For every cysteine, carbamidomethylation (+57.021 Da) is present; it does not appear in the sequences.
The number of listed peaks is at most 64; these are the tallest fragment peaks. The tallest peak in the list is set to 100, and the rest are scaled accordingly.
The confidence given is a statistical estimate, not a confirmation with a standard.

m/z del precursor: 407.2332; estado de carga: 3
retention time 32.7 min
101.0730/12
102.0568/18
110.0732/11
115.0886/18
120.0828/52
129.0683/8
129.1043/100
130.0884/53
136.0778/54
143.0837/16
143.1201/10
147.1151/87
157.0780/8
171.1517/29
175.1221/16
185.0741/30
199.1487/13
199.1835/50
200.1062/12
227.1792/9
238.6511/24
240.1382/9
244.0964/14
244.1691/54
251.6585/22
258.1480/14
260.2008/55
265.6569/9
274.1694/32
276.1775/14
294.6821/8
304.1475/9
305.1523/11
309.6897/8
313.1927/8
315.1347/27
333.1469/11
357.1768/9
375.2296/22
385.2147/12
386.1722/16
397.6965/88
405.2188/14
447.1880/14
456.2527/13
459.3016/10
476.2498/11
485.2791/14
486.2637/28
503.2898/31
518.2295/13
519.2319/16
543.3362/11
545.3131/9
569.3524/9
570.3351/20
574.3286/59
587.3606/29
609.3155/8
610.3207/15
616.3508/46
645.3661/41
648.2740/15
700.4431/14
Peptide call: FKEVAAAQDIK
Assignment confidence: secure
Next best: n/a
Modifications: none
Molecular formula: C55H90N14O17
Error: +13.9 ppm
Explained intensity: 43%
Bonds covered: 8 of 10
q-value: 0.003
Measured neutral mass: 1218.678 Da
Fragment annotation:
- y_1, 147.12
- y_2, 260.20
- y_3, 375.23
- y_4, 503.29
- y_5, 574.33
- y_6, 645.37
- b_2, 276.18
- b_3, 405.22
- y_1-H2O, 129.10
- y_1-NH3, 130.09
- y_4-H2O, 485.28
- y_4-NH3, 486.26
- VAAA internal, 313.19
- AQD internal, 315.13
- AAQD internal, 386.17
- imm. Q, 101.07
- imm. E, 102.06
- imm. F, 120.08

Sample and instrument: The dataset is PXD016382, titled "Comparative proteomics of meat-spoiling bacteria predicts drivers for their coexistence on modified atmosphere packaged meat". Conditions of this sample: material: bacterial cells; medium: meat simulation medium; time: exponential growth phase. For digestion, trypsin was used. Mass spectrometer Q Exactive HF-X, fragmentation HCD.